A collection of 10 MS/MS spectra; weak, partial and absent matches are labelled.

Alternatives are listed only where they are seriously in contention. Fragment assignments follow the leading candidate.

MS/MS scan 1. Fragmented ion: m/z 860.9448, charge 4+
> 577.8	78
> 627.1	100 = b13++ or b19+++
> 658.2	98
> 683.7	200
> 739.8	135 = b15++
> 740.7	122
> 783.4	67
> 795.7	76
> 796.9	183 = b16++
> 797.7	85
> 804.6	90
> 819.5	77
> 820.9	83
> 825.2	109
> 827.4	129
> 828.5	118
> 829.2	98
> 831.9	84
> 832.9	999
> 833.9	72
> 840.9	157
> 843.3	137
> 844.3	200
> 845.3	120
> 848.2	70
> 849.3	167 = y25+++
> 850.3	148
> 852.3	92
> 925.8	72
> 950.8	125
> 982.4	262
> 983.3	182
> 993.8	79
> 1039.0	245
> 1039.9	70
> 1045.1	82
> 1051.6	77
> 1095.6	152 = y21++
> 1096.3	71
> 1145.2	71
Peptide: DPPGVHGVHDAAVLLNLGDSITTDHISPAGSIHK
Posterior probability: 0.90
Elemental formula: C150H238N44O49
Precursor neutral mass: 3439.750 Da

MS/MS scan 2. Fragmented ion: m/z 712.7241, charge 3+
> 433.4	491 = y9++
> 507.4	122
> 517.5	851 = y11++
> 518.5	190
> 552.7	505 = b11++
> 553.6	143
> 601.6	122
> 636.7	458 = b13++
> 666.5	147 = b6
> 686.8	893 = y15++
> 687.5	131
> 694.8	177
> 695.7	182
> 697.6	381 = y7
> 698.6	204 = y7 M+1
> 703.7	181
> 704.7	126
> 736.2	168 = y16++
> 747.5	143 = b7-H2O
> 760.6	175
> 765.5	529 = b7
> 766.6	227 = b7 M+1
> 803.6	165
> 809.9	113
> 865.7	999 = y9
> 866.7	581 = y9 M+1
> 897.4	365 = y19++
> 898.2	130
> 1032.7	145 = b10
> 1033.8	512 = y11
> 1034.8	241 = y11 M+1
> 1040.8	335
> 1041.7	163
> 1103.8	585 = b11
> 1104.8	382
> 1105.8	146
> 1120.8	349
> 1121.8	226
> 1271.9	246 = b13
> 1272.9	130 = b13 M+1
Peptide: SQQPPQVPVAAPAPAPAPVASR
Posterior probability: 0.90
Elemental formula: C95H154N28O28
Precursor neutral mass: 2135.150 Da

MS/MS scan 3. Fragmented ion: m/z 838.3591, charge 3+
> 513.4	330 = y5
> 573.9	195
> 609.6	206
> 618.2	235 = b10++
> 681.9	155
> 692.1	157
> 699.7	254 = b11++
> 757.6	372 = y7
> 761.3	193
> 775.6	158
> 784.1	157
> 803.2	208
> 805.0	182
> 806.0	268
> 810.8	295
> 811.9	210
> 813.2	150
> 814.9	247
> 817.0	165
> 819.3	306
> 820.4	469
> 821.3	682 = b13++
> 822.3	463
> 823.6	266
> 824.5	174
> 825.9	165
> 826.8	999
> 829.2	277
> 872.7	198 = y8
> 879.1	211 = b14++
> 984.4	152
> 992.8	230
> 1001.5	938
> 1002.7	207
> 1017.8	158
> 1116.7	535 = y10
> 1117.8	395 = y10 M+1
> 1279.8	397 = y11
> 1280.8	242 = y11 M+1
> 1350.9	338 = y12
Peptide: QQHQQQQQEAYDEDDEPSGPR
Posterior probability: 0.90
Elemental formula: C101H149N33O43
Protein match: DnaJ-like protein (SELMODRAFT_118063, D8SIS2)
Precursor neutral mass: 2512.055 Da

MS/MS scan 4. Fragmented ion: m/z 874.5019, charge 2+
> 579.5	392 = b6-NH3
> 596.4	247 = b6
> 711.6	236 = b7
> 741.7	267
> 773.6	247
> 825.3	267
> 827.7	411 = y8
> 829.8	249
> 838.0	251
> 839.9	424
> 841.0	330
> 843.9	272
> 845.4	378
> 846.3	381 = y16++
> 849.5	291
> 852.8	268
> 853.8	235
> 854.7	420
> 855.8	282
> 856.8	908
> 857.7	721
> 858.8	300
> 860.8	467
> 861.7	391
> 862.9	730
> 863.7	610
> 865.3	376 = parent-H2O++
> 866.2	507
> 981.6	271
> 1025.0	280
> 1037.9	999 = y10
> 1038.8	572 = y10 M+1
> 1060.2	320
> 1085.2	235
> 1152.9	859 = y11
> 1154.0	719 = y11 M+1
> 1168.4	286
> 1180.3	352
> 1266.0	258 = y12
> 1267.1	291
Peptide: GPITNIDPIGNSPVIIK
Posterior probability: 0.75
Precursor neutral mass: 1746.989 Da

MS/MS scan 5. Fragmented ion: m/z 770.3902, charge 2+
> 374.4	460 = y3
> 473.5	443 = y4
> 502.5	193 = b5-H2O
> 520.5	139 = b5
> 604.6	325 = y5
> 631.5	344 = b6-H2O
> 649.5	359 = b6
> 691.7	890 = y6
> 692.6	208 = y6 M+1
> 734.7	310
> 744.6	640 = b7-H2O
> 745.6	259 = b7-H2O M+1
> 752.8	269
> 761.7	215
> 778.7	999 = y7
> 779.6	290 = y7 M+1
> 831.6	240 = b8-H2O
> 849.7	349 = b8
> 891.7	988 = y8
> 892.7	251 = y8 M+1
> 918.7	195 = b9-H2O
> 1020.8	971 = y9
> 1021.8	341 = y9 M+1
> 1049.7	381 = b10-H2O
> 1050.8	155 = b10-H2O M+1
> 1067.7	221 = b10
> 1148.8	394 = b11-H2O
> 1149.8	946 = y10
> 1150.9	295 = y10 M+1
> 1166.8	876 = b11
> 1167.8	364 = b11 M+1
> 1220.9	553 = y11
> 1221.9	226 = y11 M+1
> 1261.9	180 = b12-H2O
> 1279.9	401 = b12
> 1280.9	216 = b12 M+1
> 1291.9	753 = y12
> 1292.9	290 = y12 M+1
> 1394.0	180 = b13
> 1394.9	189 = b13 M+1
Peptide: TFAAEEISSMVLNK
Posterior probability: 0.99
Elemental formula: C67H110N16O23S
Protein match: Uncharacterized protein (SELMODRAFT_187834, D8RBE2)
Precursor neutral mass: 1538.766 Da

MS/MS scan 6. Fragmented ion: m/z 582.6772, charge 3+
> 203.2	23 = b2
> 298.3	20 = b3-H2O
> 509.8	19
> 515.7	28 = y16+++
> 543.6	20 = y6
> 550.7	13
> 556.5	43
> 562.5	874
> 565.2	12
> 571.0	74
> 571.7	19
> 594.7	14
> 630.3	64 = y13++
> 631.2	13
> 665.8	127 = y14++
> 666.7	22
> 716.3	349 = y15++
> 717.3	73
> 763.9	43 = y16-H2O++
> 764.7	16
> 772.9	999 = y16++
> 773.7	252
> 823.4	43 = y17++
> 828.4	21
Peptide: TTLTAALTFIGIGGGKPK
Posterior probability: 0.90
Elemental formula: C80H136N20O23
Precursor neutral mass: 1745.010 Da

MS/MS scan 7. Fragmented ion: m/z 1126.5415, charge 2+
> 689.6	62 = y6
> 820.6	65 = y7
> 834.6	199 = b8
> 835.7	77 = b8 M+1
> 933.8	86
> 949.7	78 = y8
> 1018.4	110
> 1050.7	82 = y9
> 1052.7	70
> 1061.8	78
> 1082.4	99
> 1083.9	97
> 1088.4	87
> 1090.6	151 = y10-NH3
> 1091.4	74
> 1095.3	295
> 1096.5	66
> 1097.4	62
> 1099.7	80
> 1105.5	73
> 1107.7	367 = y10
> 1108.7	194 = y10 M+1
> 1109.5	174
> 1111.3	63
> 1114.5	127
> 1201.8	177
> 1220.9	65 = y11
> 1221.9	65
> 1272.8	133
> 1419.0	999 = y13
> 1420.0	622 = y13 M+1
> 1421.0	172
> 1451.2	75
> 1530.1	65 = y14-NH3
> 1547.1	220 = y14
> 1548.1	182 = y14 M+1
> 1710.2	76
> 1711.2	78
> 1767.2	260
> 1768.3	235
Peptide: M[Oxidation]PPAVGHQPTLGTEMGSLQER
Posterior probability: 0.90
Elemental formula: C94H154N28O32S2
Precursor neutral mass: 2251.068 Da

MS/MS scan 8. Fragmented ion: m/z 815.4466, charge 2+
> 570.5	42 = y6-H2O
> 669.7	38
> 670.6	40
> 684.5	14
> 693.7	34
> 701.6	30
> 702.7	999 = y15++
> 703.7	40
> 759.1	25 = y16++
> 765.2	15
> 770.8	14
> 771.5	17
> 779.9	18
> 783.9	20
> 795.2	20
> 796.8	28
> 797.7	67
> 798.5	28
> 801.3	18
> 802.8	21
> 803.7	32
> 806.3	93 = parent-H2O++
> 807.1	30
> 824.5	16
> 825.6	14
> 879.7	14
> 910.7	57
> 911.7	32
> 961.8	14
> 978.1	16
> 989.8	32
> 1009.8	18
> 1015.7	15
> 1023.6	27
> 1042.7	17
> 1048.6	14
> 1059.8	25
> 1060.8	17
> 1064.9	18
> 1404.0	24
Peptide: LLPGGGATEM[Oxidation]VVSAALK
Posterior probability: 0.80
Precursor neutral mass: 1628.879 Da

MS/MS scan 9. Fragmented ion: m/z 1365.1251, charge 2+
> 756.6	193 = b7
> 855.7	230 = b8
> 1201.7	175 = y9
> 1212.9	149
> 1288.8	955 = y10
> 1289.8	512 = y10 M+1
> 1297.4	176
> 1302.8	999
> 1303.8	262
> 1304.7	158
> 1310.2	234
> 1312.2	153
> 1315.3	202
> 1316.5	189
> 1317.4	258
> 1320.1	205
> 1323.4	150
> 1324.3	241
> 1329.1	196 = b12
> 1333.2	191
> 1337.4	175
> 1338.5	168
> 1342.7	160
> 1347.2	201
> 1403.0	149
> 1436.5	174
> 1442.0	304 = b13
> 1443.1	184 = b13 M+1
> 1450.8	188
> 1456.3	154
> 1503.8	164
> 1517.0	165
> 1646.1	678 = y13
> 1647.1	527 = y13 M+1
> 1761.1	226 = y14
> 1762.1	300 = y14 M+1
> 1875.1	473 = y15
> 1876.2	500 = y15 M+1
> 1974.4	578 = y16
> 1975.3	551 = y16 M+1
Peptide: DDIELVAVNDPFISTDYM[Oxidation]AYM[Oxidation]FK
Posterior probability: 0.90
Elemental formula: C123H181N25O41S2
Precursor neutral mass: 2728.236 Da

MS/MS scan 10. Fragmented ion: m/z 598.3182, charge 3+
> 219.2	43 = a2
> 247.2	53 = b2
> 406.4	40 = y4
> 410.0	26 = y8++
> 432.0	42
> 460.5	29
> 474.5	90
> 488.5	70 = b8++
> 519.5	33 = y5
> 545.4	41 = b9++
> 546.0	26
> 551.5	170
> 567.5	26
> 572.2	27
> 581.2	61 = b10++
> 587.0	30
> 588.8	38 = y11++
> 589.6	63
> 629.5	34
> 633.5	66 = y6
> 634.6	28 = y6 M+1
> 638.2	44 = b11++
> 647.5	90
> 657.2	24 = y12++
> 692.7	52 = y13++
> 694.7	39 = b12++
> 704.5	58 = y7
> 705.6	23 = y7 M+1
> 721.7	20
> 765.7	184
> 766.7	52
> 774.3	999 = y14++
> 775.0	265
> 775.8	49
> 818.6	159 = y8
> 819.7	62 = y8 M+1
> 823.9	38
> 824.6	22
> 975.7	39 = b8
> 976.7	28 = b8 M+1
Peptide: FVYAHFPINANISATK
Posterior probability: 0.99
Elemental formula: C85H125N21O22
Protein match: Large ribosomal subunit protein uL6 alpha-beta domain-containing protein (SELMODRAFT_158459, D8SQ71)
Precursor neutral mass: 1791.933 Da

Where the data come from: Species of origin: Selaginella moellendorffii. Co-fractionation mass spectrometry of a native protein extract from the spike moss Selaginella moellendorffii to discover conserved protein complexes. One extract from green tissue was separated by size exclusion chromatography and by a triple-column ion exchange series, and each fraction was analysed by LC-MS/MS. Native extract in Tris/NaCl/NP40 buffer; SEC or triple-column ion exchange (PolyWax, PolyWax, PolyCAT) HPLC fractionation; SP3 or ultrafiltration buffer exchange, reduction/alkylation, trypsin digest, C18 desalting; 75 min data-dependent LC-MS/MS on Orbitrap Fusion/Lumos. Proteins were digested with trypsin. MS used: Orbitrap Fusion Lumos. Fragment m/z values are accurate only to about 0.5.